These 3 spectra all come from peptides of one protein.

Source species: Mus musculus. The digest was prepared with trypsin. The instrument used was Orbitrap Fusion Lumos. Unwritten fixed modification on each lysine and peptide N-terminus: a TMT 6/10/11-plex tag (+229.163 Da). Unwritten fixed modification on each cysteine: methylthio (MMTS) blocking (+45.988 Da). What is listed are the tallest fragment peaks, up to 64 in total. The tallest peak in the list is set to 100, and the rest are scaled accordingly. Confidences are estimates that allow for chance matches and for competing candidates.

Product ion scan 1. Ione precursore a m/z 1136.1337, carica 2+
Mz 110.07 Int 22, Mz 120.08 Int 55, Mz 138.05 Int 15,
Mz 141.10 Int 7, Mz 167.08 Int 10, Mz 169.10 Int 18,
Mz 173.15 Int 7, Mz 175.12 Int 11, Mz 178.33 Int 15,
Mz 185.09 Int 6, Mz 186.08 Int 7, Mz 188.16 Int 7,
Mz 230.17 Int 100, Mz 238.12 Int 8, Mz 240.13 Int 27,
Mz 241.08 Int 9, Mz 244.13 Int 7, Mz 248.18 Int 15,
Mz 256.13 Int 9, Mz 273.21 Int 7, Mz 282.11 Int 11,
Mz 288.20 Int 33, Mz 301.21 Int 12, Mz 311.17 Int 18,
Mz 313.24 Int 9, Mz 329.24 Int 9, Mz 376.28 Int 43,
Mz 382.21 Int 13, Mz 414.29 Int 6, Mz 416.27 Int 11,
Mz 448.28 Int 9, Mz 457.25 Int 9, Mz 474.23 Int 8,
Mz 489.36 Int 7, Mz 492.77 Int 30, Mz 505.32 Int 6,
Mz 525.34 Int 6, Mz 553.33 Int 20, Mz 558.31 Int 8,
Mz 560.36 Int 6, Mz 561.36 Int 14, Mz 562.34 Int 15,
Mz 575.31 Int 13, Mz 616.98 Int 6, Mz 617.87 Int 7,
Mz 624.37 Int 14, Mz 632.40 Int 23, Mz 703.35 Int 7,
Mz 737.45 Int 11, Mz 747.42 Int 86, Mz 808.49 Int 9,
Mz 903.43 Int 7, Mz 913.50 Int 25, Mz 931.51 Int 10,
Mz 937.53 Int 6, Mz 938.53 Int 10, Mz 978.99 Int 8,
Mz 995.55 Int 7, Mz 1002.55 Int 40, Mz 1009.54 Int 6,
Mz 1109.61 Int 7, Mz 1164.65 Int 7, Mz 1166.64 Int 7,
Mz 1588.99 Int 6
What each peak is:
376.28	y1
505.32	y2
562.34	y3
329.24	b1
416.27	b2
553.33	b3
624.37	b4
737.45	b5
808.49	b6
937.53	b7
1164.65	b10
525.34	a3
110.07	H immonium
230.17	tag ion
Top hit: VSHALAEGLGVIACIGEK
Conf.: 0.99

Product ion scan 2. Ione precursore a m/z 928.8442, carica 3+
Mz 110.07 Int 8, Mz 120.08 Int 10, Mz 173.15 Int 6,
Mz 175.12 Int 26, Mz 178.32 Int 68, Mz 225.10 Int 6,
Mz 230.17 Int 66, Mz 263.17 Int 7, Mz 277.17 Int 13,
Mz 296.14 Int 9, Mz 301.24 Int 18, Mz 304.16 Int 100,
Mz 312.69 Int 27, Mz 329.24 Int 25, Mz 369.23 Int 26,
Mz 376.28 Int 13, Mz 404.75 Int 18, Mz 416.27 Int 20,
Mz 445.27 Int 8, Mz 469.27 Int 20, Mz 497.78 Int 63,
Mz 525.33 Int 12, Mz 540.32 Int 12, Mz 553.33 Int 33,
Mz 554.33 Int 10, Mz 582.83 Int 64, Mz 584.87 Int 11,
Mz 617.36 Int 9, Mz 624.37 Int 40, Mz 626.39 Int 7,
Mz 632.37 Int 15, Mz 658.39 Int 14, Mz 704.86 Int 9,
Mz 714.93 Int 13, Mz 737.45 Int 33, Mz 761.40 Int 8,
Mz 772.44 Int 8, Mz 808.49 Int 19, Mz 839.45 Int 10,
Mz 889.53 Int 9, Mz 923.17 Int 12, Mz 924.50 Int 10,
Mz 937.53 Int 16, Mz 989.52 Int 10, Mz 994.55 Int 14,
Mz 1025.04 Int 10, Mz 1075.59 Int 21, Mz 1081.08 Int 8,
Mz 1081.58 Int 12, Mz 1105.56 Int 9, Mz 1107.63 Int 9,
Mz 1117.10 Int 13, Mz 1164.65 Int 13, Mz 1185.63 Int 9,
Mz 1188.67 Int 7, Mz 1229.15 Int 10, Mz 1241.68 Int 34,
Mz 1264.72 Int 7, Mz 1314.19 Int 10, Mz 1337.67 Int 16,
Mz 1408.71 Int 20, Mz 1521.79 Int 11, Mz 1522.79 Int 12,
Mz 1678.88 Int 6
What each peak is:
175.12	y1
304.16	y2
889.53	y5
445.27	y5^2
1075.59	y7
1188.67	y8
1337.67	y9
1408.71	y10
704.86	y10^2
1521.79	y11
761.40	y11^2
839.45	y13^2
924.50	y15^2
1081.08	y18^2
329.24	b1
416.27	b2
553.33	b3
277.17	b3^2
624.37	b4
312.69	b4^2
737.45	b5
369.23	b5^2
808.49	b6
404.75	b6^2
937.53	b7
469.27	b7^2
994.55	b8
497.78	b8^2
1107.63	b9
554.33	b9^2
1164.65	b10
582.83	b10^2
632.37	b11^2
301.24	a1
525.33	a3
923.17	precursor-17^3
225.10	internal-SH
296.14	internal-SHA
110.07	H immonium
230.17	tag ion
1081.58	y18^2 13C
1522.79	y11 13C
Top hit: VSHALAEGLGVIACIGEKLDER
Conf.: 0.99

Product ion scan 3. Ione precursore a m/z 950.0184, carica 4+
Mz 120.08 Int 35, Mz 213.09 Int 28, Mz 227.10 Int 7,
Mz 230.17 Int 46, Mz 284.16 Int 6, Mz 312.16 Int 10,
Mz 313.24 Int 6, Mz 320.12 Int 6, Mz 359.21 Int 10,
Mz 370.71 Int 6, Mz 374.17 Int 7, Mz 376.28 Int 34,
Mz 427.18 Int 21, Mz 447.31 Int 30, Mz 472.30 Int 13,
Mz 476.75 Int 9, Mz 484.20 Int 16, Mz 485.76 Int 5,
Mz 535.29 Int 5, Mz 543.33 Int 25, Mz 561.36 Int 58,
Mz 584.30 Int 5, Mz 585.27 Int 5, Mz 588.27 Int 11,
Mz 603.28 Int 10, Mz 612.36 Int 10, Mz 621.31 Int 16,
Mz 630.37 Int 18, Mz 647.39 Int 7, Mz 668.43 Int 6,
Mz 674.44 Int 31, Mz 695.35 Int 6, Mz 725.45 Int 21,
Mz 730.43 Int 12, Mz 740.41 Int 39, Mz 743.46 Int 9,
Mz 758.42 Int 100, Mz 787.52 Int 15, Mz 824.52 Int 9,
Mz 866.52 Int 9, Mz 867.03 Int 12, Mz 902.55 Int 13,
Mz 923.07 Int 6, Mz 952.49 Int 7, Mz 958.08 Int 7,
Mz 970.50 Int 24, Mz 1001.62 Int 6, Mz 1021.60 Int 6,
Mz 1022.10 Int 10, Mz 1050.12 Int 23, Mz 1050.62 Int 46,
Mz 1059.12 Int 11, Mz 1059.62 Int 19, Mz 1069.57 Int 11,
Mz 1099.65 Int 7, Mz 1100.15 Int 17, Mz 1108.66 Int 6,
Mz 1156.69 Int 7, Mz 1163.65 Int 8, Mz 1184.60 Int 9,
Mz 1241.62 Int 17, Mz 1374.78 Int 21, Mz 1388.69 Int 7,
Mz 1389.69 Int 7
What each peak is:
376.28	y1
447.31	y2
561.36	y3
674.44	y4
787.52	y5
902.55	y6
1001.62	y7
1374.78	y10
866.52	y11^2
923.07	y12^2
359.21	b1
472.30	b2
543.33	b3
630.37	b4
758.42	b5
970.50	b7
1069.57	b8
1184.60	b9
1241.62	b10
1388.69	b11
1021.60	y15-98^2
1050.12	y16-98^2
1099.65	y17-98^2
612.36	b4-18
740.41	b5-18
952.49	b7-18
730.43	a5
213.09	internal-PD
227.10	internal-PE
312.16	internal-PDV
320.12	internal-DGF
374.17	internal-PEF
427.18	internal-PDVD
484.20	internal-PDVDG
588.27	internal-PEFVD
120.08	F immonium
230.17	tag ion
867.03	y11^2 13C
1022.10	y15-98^2 13C
1050.62	y16-98^2 13C
1100.15	y17-98^2 13C
1389.69	b11 13C
Top hit: ELASQPDVDGFLVGGAS(ph)LKPEFVDIINAK
Conf.: 0.99

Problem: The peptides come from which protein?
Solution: Triosephosphate isomerase (Tpi1, P17751).

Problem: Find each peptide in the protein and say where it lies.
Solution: VSHALAEGLGVIACIGEK (114-131), VSHALAEGLGVIACIGEKLDER (114-135), ELASQPDVDGFLVGGASLKPEFVDIINAK (220-248).

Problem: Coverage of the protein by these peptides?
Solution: Residues covered: 51; residues in the protein: 249; coverage: 20%.